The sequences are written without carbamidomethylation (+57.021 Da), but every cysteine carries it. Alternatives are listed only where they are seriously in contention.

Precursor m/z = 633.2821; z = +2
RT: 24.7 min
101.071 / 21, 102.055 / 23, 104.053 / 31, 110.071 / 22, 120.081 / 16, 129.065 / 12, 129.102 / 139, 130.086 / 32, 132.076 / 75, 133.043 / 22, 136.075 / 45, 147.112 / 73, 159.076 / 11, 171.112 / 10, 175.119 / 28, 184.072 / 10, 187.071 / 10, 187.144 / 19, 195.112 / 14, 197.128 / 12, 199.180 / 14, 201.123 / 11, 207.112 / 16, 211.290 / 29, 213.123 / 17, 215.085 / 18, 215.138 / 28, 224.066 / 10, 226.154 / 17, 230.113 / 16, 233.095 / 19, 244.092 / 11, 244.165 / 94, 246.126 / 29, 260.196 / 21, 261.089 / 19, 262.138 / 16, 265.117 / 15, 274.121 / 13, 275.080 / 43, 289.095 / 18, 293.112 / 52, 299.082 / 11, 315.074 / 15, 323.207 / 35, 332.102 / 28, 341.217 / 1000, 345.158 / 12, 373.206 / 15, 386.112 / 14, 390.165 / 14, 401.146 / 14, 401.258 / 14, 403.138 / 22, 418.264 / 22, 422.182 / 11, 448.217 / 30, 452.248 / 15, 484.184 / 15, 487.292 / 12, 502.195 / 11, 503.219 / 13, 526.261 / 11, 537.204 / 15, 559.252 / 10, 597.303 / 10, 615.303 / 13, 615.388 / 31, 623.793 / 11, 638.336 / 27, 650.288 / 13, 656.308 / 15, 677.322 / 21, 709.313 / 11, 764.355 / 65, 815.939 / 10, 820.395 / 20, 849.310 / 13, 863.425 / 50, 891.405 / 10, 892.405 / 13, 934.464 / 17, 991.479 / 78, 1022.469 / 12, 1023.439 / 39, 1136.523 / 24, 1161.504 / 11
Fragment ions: 147.11 [y1 +K] | 262.14 [y2 +D] | 448.22 [y3 +W] | 677.32 [y5 +TQ] | 764.36 [y6 +S] | 863.43 [y7 +V] | 934.46 [y8 +A] | 991.48 [y9 +G] | 275.08 [b2 +NC] | 332.10 [b3 +G] | 403.14 [b4 +A] | 129.10 [y1-H2O] | 130.09 [y1-NH3] | 559.25 [y4-NH3] | 315.07 [b3-NH3] | 386.11 [b4-NH3] | 101.07 [Q immonium] | 133.04 [C(cam) immonium]
Putative peptide: NCGAVSTQWDK (near certain)
Elemental formula: C52H80N16O19S
Theoretical neutral mass: 1264.5506 Da
Bonds covered: 8 of 10
Order taken from the database: N1-C2, T7-Q8

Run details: Sample source (organism): Actinia fragacea. Peptides were produced with trypsin as the protease. Acquired on Q Exactive HF.